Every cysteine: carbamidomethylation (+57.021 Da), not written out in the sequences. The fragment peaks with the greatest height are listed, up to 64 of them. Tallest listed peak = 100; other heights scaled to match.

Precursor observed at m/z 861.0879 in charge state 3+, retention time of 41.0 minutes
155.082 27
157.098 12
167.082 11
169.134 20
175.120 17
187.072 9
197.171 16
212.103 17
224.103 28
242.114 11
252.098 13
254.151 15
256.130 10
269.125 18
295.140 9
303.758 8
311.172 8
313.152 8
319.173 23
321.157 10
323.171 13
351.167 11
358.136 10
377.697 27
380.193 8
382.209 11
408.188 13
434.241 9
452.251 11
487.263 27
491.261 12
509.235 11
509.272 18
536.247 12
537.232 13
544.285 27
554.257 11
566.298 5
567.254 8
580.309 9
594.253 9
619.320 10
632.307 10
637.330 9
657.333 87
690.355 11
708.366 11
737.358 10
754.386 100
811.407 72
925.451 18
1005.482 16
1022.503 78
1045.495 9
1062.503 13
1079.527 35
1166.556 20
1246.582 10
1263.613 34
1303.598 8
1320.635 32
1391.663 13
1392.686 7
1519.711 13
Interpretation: GENGPVGPTGPVGAAGPSGPNGPP[+15.9949]GPAGSR
ID confidence: 0.90
Mods: oxidation on P24
Elemental formula: C108H169N35O39
Cleavages seen: 17 of 29
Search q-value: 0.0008
From protein: Collagen type I alpha 2 chain (COL1A2, F6RTI8)
Position in protein: 746-775
Protein's organism: Equus caballus
Observed mass: 2580.242 Da
Residues whose order the peaks leave open: G1-E2, N3-G4, P5-V6, G7-A14, P26-A27, G28-S29
Annotated peaks: 175.120 is y1+; 319.173 is y3+; 487.263 is y5+; 544.285 is y6+; 657.333 is y7+; 754.386 is y8+; 377.697 is y8++; 811.407 is y9+; 925.451 is y10+; 1022.503 is y11+; 1079.527 is y12+; 1166.556 is y13+; 1263.613 is y14+; 632.307 is y14++; 1320.635 is y15+; 1391.663 is y16+; 187.072 is b2+; 358.136 is b4+; 554.257 is b6+; 737.358 is y8-NH3+; 1005.482 is y11-NH3+; 1246.582 is y14-NH3+; 1303.598 is y15-NH3+; 536.247 is b6-H2O+; 537.232 is b6-NH3+; 594.253 is b7-NH3+; 1045.495 is b12-NH3+; 155.082 is GP internal; 157.098 is VG internal; 212.103 is PN internal; 224.103 is GPS-H2O internal; 242.114 is GPS internal; 254.151 is GPV internal; 256.130 is GPT internal; 269.125 is NGP internal; 311.172 is GPVG internal; 313.152 is GPTG internal; 452.251 is PVGPT internal; 509.272 is PVGPTG internal

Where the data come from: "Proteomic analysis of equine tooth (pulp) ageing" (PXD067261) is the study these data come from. The sample was taken from Equus caballus. Label-free proteomics of horse cheek tooth dental pulp to characterise protein changes with ageing and dental disease. Teeth came from mature adult, old healthy and diseased (apical infection) horses, with old healthy teeth as age-matched controls for disease. Conditions of this sample: material: dental pulp of cheek tooth; extract: guanidine hydrochloride extract. Proteolysis: trypsin. For these measurements the instrument was Q Exactive HF.